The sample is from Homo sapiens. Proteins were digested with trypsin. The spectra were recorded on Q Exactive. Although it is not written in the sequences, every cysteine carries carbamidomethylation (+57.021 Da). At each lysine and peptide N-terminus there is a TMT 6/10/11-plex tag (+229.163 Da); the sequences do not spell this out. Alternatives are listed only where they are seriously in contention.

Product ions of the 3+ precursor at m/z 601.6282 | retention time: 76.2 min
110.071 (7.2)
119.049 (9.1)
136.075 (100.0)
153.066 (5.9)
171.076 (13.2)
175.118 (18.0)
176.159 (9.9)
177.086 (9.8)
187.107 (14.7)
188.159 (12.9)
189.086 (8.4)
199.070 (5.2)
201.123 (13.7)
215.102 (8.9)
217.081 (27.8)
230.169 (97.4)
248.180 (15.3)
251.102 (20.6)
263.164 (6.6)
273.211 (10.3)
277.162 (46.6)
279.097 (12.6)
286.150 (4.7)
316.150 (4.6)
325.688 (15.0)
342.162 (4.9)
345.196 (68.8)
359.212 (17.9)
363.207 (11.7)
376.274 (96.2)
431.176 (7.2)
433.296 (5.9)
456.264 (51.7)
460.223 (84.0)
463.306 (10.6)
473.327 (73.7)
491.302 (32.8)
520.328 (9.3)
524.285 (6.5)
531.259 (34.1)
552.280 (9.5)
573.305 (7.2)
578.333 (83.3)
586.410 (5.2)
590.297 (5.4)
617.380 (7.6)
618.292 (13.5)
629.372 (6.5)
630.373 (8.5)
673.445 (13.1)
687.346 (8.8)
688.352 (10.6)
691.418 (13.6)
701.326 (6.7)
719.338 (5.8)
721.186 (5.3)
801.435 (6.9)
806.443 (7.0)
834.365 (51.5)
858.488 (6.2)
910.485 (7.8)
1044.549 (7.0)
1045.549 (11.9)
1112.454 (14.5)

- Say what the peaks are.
  y1 +K at 376.274; y2 +D at 491.302; y3 +S at 578.333; y4 +L at 691.418; y5 +D at 806.443; b1 +N[Deamidated] at 345.196; b2 +N[Deamidated] at 460.223; b3 +A at 531.259; b4 +S at 618.292; b5 +T at 719.338; b6 +D at 834.365; b8 +YD at 1112.454; b5-H2O at 701.326; a4 at 590.297; internal ST-H2O at 171.076; internal ST at 189.086; internal TD-H2O at 199.070; internal LS at 201.123; internal TD at 217.081; internal DY-CO at 251.102; internal DY at 279.097; internal DLS at 316.150; internal DLSD at 431.176; immonium Y at 136.075; whole tag at 230.169

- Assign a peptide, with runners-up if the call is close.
  N[Deamidated]N[Deamidated]ASTDYDLSDK [confident]

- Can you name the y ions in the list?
  y1, y2, y3, y4 and y5.

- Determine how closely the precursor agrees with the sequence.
  The expected m/z is 601.6281, making the error +0.2 ppm.